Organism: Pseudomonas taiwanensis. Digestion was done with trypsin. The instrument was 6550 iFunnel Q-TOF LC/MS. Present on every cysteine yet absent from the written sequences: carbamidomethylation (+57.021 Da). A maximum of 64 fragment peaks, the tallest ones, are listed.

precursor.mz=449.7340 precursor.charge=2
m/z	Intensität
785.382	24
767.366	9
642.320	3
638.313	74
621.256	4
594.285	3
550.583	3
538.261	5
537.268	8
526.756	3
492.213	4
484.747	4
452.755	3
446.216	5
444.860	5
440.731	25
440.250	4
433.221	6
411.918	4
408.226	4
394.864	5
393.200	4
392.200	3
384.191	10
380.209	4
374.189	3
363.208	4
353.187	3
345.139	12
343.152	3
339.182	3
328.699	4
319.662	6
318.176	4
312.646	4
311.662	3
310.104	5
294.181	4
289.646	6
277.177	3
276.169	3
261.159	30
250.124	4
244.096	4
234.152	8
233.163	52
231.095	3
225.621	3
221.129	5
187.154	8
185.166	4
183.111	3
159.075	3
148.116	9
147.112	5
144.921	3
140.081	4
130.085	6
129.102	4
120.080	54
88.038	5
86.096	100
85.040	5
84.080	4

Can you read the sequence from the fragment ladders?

The 2+ precursor at m/z 449.7340 corresponds to a neutral mass of 897.453 Da.

The y ions, taken from the C-terminus, build up from water plus a proton (19.018):
y1 147.112: +128.094 = K
y2 294.181: +147.069 = F
y3 408.226: +114.045 = N
y4 537.268: +129.042 = E
y5 638.313: +101.045 = T
y6 785.382: +147.069 = F
Step from the final y ion to the whole peptide (MH+): 113.08 = L/I

matched_peptide = LFTENFK; calculated_mass = 897.460 Da. Telling L from I takes more than these masses.

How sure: almost certain, 99%
Peak identities:
Imm-K-NH3: 84.08
Imm-L/I: 86.10
Imm-F: 120.08
y1-H2O: 129.10
y1-NH3: 130.09
y1: 147.11
internal-TE: 231.10
a2: 233.16
b2: 261.16
y2-H2O: 276.17
y2: 294.18
y5^2: 319.66
internal-TEN: 345.14
y6-H2O^2: 384.19
y6^2: 393.20
y3: 408.23
precursor-H2O^2: 440.73
y4: 537.27
y5: 638.31
y6-H2O: 767.37
y6: 785.38